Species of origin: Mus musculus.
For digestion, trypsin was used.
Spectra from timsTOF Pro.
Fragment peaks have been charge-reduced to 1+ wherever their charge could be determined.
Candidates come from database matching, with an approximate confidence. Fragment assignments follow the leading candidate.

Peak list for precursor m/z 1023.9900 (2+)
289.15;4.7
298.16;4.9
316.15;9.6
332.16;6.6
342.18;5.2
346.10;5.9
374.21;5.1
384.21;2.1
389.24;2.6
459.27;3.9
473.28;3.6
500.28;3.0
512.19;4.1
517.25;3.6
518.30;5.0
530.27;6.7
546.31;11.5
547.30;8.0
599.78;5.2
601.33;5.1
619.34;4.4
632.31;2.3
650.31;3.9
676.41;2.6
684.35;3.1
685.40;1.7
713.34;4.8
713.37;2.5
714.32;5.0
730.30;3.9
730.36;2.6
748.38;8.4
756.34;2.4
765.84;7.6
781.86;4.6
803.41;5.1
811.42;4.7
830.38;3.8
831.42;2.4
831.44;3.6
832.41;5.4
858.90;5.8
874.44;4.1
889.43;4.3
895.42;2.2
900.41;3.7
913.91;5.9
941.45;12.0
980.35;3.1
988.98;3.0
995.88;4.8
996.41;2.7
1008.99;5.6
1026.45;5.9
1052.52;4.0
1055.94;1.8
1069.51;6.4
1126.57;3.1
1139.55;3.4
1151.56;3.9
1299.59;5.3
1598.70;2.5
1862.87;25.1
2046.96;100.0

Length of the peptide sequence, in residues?
It contains 18 residues.

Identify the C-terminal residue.
R, that is, arginine.

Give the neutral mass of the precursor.
2045.965 Da; that is (m/z − 1.00728) times 2.

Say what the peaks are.
mz,ion
459.27,y4
546.31,y5 +S
811.42,y7 +QH
1069.51,y9 +EE
599.78,y10++ +E
1299.59,y11 +T
650.31,y11++
1862.87,y16
518.30,b5
748.38,b7 +ET
830.38,b15++
756.34,y13-H2O++
1598.70,y14-H2O
500.28,b5-H2O
831.42,b8-H2O
316.15,int(VSE)

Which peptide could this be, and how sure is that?
AIFVSETTEEEQHSAVNR (confidence 99%)

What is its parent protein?
A disintegrin and metallopeptidase domain 4 (Adam4, Q8CGQ2), residues 738 to 755.

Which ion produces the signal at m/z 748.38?
The peak at m/z 748.38 is assigned to b7, which represents the first 7 residues (AIFVSET), charge 1+.